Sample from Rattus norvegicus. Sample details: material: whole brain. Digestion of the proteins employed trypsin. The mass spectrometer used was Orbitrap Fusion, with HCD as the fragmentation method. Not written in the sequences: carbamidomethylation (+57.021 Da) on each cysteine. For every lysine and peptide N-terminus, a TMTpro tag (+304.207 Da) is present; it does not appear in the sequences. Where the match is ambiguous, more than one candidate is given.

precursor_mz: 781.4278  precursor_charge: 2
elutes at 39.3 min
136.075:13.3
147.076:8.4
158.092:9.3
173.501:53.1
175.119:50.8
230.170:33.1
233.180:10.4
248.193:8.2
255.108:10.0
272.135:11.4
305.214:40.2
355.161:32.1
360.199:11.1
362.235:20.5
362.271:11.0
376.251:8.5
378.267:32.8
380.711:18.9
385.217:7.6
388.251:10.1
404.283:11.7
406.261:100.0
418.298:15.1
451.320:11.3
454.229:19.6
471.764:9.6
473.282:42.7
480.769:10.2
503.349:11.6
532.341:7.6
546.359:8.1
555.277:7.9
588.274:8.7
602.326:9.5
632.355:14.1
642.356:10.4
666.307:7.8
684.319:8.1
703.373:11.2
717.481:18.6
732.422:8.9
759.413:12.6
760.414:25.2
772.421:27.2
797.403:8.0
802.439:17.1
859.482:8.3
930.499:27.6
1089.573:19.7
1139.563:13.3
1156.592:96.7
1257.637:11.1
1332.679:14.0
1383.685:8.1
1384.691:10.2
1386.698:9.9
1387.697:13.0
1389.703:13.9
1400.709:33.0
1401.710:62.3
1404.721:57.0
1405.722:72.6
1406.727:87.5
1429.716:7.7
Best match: TPEQVTEIANR - 99%
Elemental formula: C60[13C]7H113N17[15N]2O23; Mass error: -1.4 ppm; Intensity explained: 46%; Bonds covered: 8 of 10; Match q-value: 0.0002; Protein match: Mitochondrial import inner membrane translocase subunit TIM50 (Timm50, D3ZJX5); Taxon: Rattus norvegicus; Measured neutral mass: 1560.841 Da; Order taken from the database: P2-E3, A9-N10
Matched peaks: 175.119 y1, 360.199 y3, 473.282 y4, 602.326 y5, 703.373 y6, 802.439 y7, 930.499 y8, 1156.592 y10, 406.261 b1, 632.355 b3, 760.414 b4, 859.482 b5, 1089.573 b7, 158.092 y1-NH3, 272.135 y2-NH3, 1139.563 y10-NH3, 378.267 a1, 732.422 a4, 772.421 precursor-H2O 2+, 355.161 PEQ internal, 454.229 PEQV internal, 555.277 PEQVT internal, 684.319 PEQVTE internal, 305.214 tag ion